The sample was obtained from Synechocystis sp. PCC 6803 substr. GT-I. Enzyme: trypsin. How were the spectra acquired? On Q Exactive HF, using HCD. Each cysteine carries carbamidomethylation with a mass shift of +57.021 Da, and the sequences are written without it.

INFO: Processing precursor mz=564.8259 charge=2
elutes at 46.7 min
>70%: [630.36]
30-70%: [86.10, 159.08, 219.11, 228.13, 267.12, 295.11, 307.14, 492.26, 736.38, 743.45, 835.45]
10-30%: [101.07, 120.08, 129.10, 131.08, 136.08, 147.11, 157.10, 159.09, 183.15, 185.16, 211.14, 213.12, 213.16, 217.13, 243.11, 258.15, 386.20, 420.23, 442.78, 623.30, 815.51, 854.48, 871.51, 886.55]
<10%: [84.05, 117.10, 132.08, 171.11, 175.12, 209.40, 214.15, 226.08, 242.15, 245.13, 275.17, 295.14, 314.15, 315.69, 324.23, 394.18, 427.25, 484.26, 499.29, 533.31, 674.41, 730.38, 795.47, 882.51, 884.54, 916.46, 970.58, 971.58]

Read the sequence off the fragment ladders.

With m/z 564.8259 and charge 2+, the precursor has a neutral mass of 1127.637 Da.

y series from the C-terminal end, starting value H2O + H+ (19.018):
y1 147.11: +128.09 = K
y2 307.14: +160.03 = C(+57.02)
y3 420.23: +113.09 = L/I
y4 533.31: +113.08 = L/I
y5 630.36: +97.05 = P
y6 743.45: +113.09 = L/I
y7 871.51: +128.06 = Q
y8 970.58: +99.07 = V
Delta mass, final y ion to intact peptide (MH+): 158.06 = a gap consistent with A + S, or G + T

Start at 1.007 (a proton) and follow the b series from the N-terminus:
b2 159.08: +158.07 = a gap consistent with A + S, or G + T
b3 258.15: +99.07 = V
b4 386.20: +128.05 = Q
b5 499.29: +113.09 = L/I

That gives {158.07}VQLPLLCK; these steps do not settle the rest. Read L as L or I.

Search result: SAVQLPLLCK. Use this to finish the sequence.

- SA: calculated 158.069, observed 158.07
Total: 1127.637 Da calculated, 1127.637 Da from the precursor.

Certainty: firm, 99%
Fragment assignments: 84.05 is immonium Q-NH3, 86.10 is immonium L/I, 101.07 is immonium Q, 129.10 is y1-H2O+, 131.08 is a2+, 147.11 is y1+, 159.08 is b2+, 258.15 is b3+, 307.14 is y2+, 315.69 is y5++, 324.23 is internal LPL, 386.20 is b4+, 420.23 is y3+, 484.26 is internal PLLC, 499.29 is b5+, 533.31 is y4+, 630.36 is y5+, 743.45 is y6+, 854.48 is y7-NH3+, 871.51 is y7+, 970.58 is y8+, 971.58 is y8+ isotope
Probable co-eluting peptide: YMVLMPYGR (2+), giving 175.12 is y1+, 295.11 is b2+, 492.26 is y4+, 623.30 is y5+, 736.38 is y6+, 835.45 is y7+